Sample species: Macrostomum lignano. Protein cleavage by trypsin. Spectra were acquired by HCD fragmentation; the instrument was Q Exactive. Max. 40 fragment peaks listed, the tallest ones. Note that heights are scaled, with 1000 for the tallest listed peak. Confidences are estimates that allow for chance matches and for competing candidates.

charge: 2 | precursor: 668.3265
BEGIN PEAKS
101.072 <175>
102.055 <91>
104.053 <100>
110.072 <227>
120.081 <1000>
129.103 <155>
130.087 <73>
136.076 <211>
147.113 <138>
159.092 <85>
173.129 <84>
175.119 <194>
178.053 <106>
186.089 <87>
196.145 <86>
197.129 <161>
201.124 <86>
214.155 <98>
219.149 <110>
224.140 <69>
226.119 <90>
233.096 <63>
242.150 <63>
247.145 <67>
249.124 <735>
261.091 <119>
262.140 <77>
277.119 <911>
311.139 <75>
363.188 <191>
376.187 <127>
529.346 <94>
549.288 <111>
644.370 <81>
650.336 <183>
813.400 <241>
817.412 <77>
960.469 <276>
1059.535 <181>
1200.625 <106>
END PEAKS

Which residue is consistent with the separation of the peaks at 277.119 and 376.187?
The step is 99.068; valine (V) has residue mass 99.068 and matches it.

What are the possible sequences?
FEVFYTSVTDK
How sure: 0.99

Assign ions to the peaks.
147.113 y1
262.140 y2
363.188 y3
549.288 y5
650.336 y6
813.400 y7
960.469 y8
1059.535 y9
277.119 b2
376.187 b3
129.103 y1-H2O
130.087 y1-NH3
249.124 a2
173.129 VT-CO internal
201.124 VT internal
219.149 VF-CO internal
247.145 VF internal
311.139 FY internal
102.055 E immonium
120.081 F immonium
136.076 Y immonium